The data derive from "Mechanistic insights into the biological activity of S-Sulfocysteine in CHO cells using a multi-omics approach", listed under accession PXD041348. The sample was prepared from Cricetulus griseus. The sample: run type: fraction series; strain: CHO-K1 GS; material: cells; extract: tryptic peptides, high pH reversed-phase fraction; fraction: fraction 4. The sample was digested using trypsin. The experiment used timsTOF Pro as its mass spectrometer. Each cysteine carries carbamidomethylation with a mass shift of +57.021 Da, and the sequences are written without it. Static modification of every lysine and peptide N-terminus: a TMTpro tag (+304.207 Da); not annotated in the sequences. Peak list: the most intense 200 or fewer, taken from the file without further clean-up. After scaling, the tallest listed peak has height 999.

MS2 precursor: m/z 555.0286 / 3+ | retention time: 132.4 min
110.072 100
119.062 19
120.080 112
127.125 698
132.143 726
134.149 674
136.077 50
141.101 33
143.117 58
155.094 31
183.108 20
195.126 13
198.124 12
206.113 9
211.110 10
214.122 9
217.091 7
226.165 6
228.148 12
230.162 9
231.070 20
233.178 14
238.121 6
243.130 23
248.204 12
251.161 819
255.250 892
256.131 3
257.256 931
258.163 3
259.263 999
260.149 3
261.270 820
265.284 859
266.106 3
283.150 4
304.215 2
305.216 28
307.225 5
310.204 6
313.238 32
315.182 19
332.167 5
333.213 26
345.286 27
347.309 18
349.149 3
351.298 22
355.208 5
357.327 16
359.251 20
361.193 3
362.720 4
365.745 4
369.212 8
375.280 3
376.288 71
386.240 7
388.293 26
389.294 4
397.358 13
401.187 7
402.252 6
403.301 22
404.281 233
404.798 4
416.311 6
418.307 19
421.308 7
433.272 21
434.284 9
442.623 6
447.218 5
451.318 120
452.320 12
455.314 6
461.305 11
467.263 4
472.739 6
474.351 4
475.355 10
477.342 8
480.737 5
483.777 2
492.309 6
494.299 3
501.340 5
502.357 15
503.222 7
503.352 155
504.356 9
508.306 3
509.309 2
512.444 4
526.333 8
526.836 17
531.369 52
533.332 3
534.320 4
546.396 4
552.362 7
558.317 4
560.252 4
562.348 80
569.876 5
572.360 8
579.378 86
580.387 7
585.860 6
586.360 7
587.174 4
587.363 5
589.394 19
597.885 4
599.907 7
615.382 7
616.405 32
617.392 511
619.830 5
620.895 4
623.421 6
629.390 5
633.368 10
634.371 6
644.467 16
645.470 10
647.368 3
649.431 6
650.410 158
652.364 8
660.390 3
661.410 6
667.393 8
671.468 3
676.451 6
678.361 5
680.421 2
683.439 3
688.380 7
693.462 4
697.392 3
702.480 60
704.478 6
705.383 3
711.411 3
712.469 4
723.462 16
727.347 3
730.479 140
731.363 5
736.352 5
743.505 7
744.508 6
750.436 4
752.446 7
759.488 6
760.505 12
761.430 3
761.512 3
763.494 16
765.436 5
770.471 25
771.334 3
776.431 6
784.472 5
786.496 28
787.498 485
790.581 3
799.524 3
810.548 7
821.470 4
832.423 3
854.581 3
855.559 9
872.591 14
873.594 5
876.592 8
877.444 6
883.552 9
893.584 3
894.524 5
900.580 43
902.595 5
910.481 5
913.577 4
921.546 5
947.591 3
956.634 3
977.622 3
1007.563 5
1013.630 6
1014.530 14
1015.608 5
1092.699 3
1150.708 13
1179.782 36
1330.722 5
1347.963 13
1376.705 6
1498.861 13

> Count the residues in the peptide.
It contains 10 residues.

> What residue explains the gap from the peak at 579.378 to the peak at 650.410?
That is a gap of 71.032, so it matches alanine (A) (residue mass 71.037).

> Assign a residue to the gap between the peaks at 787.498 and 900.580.
A difference of 113.082 is observed; it matches leucine or isoleucine (L/I), residue mass 113.084.

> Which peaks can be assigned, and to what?
127.125 [tag reporter]; 132.143 [tag reporter]; 134.149 [tag reporter]; 226.165 [y1^2]; 305.216 [tag ion]; 376.288 [a1]; 404.281 [b1]; 451.318 [y1]; 452.320 [y1+i]; 475.355 [a2]; 503.352 [b2]; 504.356 [b2+i]; 562.348 [y2-17]; 572.360 [y8-17^2]; 579.378 [y2]; 589.394 [a3]; 617.392 [b3]; 650.410 [y3]; 702.480 [a4]; 712.469 [b4-18]; 730.479 [b4]; 763.494 [y4]; 770.471 [b5-17]; 787.498 [b5]; 872.591 [a6]; 873.594 [a6+i]; 876.592 [y5]; 883.552 [b6-17]; 900.580 [b6]

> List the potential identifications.
VVNLGILAQK
Reliability: secure

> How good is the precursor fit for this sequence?
-3.0 ppm, based on a calculated m/z of 555.0303.

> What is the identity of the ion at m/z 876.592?
The annotation at m/z 876.592 is y5, which stands for the last 5 residues (ILAQK), charge 1+.